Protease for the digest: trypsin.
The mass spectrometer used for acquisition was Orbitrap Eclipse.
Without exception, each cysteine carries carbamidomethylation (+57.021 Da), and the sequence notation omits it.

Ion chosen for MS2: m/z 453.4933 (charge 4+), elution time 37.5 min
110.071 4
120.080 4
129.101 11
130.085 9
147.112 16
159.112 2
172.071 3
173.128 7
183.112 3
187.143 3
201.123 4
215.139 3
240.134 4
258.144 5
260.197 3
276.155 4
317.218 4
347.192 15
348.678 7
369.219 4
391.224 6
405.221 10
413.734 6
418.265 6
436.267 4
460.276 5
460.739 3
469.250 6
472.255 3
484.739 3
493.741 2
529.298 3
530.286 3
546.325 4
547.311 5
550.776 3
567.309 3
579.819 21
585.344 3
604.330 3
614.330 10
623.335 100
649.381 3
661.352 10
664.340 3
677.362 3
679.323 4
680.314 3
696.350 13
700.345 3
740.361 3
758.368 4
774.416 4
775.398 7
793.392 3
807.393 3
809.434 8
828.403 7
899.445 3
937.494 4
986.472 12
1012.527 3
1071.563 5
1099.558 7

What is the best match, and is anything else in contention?
KAHVMEIQVNGGSIAEK
Estimated confidence: almost certain

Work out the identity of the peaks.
[(110.07, "H immonium"), (129.10, "y1-H2O"), (130.09, "y1-NH3"), (147.11, "y1"), (183.11, "b2-NH3"), (258.14, "y2-H2O"), (276.16, "y2"), (347.19, "y3"), (348.68, "b6^2"), (405.22, "b7^2"), (436.27, "b4"), (460.28, "y4"), (460.74, "b8-NH3^2"), (469.25, "b8^2"), (529.30, "y5-H2O"), (530.29, "y5-NH3"), (547.31, "y5"), (567.31, "b5"), (604.33, "y6"), (661.35, "y7"), (679.32, "b6-NH3"), (696.35, "b6"), (758.37, "y8-NH3"), (775.40, "y8"), (809.43, "b7"), (937.49, "b8")]

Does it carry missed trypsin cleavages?
After K1; 1 in total.